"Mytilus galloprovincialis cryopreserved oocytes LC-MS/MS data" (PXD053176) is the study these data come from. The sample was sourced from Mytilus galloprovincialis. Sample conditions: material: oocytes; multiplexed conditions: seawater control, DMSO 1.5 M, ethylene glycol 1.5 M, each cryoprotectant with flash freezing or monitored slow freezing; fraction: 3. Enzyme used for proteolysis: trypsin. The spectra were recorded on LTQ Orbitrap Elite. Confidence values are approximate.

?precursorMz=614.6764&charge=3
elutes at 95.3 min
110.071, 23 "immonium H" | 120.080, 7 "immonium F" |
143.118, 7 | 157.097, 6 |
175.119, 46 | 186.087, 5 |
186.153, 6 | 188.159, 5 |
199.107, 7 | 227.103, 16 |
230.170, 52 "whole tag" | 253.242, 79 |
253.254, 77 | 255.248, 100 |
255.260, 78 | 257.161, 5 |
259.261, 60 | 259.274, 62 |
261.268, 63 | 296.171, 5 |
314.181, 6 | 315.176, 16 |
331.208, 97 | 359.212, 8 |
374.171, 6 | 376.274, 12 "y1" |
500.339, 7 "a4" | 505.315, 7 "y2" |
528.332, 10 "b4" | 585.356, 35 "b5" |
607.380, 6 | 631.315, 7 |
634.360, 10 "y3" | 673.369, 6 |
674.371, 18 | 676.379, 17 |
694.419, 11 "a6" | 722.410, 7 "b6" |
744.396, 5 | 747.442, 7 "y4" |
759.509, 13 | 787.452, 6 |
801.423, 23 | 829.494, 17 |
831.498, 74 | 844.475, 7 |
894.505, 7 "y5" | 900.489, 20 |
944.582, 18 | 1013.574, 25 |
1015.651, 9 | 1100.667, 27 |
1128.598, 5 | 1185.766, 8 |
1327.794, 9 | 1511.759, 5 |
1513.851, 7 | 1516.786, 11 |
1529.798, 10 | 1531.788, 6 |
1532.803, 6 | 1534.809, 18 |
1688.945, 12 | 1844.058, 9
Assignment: (tmt)-GAGIGHPEFIEEK(tmt) - good
Mods: a TMT 6/10/11-plex tag on the N-terminus and a TMT 6/10/11-plex tag on K13 | Intensity explained: 14% | Backbone bonds with an ion: 8 of 12 | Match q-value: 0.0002 | From protein: Insulin-like growth factor 2 receptor (MGAL_10B031949, A0A8B6CYI6) | Protein positions: 719-731 | Protein's organism: Mytilus galloprovincialis